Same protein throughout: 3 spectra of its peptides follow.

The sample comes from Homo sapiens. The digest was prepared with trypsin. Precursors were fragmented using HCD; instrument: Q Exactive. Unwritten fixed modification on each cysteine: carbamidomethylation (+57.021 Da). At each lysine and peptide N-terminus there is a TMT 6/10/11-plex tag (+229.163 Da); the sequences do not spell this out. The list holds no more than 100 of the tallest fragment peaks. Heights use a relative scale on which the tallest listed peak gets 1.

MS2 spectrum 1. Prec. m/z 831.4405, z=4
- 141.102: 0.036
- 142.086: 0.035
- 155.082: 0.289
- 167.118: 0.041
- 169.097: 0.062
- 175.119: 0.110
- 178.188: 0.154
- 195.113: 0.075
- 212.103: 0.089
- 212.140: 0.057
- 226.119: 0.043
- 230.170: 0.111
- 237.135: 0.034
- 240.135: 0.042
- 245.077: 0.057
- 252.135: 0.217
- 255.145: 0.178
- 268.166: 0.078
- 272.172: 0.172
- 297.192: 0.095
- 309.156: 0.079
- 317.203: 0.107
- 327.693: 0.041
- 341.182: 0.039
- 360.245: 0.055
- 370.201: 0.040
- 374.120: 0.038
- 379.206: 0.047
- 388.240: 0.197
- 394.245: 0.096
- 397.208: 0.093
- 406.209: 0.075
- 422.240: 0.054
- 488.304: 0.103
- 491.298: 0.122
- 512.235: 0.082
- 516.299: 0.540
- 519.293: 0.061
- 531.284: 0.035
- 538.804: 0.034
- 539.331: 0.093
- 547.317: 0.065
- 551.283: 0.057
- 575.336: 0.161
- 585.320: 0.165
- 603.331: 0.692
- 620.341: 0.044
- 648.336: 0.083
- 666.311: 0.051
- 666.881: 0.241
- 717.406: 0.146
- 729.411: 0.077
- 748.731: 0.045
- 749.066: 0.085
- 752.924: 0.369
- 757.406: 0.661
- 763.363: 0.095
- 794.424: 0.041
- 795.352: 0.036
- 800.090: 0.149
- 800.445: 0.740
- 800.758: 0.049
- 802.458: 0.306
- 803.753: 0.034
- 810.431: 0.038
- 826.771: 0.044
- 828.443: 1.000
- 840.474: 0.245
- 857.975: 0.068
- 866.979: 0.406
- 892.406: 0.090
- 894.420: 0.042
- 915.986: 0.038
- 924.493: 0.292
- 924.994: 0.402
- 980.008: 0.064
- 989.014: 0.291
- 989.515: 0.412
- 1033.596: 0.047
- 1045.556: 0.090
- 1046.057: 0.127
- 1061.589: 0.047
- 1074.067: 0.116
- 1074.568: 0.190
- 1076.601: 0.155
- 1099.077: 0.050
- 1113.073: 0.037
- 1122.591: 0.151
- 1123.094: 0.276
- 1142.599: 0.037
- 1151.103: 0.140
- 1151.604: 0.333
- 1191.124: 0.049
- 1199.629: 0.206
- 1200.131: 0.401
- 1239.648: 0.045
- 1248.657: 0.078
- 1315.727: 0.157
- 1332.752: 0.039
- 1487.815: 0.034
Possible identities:
1) SAQSPGAPPGPGLEDEVATPAAPRPGFPAVPR [99%]
Identified fragments: 828.443 b7 | 800.445 a7 | 603.331 b4 | 757.406 b6 | 516.299 b3 | 989.515 y19++ 13C | 866.979 y17++ | 924.994 y18++ 13C | 1200.131 y24++ 13C | 752.924 y15++ | 1151.604 y23++ 13C | 802.458 y16++ | 924.493 y18++ | 989.014 y19++ | 155.082 PG internal | 1123.094 y22++ 13C | 840.474 y8 | 666.881 y13++ | 252.135 PPG internal | 1199.629 y24++ | 388.240 b2 | 1074.568 y21++ 13C | 255.145 y2-NH3 | 272.172 y2 | 585.320 b4-H2O | 575.336 a4 | 1315.727 y13-NH3 | 1076.601 y10-NH3 | 1122.591 y22++ | 800.090 y24+++ | 717.406 y14++ | 1151.103 y23++ | 1046.057 y20++ 13C | 1074.067 y21++ | 230.170 cleaved tag | 175.119 y1 | 317.203 b1 | 488.304 a3 | 397.208 PGLE internal | 539.331 y5 | 1045.556 y20++ | 212.103 GPG internal | 749.066 y22+++ 13C | 512.235 PGLED internal | 309.156 PGPG internal | 268.166 PGL internal | 729.411 a6 | 406.209 PPGPG internal | 195.113 PP internal | 857.975 y17-H2O++ | 547.317 y10++ | 980.008 y19-H2O++ | 169.097 AP internal | 519.293 PPGPGL internal | 551.283 PGPGLE internal | 245.077 ED internal | 360.245 a2 | 422.240 PGPGL internal | 1191.124 y24-NH3++ | 1239.648 y25-NH3++ | 748.731 y22+++ | 226.119 PGA internal | 240.135 PAA internal | 167.118 PP-CO internal | 341.182 ATPA internal | 1332.752 y13 | 810.431 b7-H2O | 374.120 EDE internal | 915.986 y18-NH3++ | 1142.599 y23-NH3++ | 141.102 AP-CO internal | 1487.815 y15-NH3 | 538.804 y10-NH3++

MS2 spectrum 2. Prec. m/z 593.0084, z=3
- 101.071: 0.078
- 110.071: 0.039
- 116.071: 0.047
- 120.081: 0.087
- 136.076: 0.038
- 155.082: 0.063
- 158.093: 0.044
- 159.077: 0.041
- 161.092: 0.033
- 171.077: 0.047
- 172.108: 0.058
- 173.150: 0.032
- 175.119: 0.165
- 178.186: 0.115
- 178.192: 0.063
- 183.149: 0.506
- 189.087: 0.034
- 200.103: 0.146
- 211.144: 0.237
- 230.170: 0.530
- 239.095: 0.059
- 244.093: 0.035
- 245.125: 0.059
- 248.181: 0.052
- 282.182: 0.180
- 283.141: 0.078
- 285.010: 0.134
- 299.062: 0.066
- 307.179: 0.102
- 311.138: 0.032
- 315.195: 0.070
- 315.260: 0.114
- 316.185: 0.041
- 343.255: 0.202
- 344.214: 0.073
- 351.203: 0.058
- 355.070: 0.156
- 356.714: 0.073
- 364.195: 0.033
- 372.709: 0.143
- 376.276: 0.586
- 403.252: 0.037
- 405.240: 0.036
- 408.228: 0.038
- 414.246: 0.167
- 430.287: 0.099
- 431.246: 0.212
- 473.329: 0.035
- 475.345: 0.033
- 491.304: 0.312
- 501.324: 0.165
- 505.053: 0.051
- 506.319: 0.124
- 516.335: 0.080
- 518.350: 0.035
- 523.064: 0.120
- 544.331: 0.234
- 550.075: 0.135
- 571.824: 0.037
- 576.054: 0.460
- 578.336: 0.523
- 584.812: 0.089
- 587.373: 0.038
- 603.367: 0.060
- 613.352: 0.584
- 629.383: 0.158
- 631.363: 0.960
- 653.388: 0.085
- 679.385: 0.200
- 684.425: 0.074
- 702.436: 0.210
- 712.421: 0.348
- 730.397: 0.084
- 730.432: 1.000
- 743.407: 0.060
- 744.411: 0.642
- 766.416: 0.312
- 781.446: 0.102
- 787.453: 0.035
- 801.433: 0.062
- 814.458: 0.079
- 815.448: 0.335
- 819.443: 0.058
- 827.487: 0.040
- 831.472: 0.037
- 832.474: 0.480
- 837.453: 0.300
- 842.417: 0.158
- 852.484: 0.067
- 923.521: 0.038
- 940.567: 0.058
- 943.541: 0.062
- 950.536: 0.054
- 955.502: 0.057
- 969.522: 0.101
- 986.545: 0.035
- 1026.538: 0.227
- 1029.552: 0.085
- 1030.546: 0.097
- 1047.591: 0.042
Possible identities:
1) NSISVPIASTSDK [99%]
Identified fragments: 730.432 b5 | 631.363 b4 | 376.276 y1 | 613.352 b4-H2O | 230.170 cleaved tag | 578.336 y3 | 183.149 PI-CO internal | 712.421 b5-H2O | 766.416 y5 | 491.304 y2 | 837.453 y6 | 211.144 PI internal | 544.331 b3 | 431.246 b2 | 702.436 a5 | 679.385 y4 | 282.182 PIA internal | 516.335 a3 | 344.214 b1 | 603.367 a4 | 940.567 b7 | 819.443 y6-H2O | 950.536 y7 | 171.077 ST-H2O internal | 1047.591 y8 | 159.077 AS internal | 827.487 b6 | 403.252 a2 | 189.087 ST internal | 161.092 ST-CO internal

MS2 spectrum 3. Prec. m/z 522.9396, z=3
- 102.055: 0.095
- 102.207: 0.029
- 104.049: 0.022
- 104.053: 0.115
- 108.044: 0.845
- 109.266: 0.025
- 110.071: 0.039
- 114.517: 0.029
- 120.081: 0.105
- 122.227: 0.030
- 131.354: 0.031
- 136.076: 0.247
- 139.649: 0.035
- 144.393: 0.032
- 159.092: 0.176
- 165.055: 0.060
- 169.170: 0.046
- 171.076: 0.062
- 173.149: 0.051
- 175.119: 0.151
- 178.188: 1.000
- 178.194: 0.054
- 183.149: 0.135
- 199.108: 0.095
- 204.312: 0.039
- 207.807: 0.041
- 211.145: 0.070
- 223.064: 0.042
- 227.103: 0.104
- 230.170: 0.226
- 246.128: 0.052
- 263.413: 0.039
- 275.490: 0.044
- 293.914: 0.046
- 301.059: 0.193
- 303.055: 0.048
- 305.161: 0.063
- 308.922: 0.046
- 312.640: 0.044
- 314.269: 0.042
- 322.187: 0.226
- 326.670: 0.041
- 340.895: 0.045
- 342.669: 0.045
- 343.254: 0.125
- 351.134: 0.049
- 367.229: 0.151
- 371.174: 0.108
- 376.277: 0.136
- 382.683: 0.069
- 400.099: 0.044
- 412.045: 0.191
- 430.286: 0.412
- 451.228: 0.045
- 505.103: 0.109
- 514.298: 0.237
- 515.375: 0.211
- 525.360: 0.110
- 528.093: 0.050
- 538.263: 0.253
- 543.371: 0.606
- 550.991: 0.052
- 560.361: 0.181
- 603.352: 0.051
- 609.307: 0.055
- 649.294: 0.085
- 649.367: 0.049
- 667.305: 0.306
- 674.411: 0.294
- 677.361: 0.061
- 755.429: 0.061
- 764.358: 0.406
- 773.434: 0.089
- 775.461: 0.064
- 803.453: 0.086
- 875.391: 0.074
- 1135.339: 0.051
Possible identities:
1) LSLMEPESEFR [99%]
Identified fragments: 543.371 b3 | 430.286 b2 | 764.358 y6 | 667.305 y5 | 674.411 b4 | 538.263 y4 | 322.187 y2 | 230.170 cleaved tag | 515.375 a3 | 175.119 y1 | 343.254 b1 | 104.053 immonium M | 525.360 b3-H2O | 120.081 immonium F | 102.055 immonium E | 803.453 b5 | 649.294 y5-H2O | 875.391 y7-H2O | 382.683 y6++ | 775.461 a5 | 305.161 y2-NH3 | 451.228 y3

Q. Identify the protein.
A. Perilipin-1 (PLIN1, O60240).

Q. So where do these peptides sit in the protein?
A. NSISVPIASTSDK (129-141), LSLMEPESEFR (407-417), SAQSPGAPPGPGLEDEVATPAAPRPGFPAVPR (458-489).

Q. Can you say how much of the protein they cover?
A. 11%, that is 56 of 522 residues.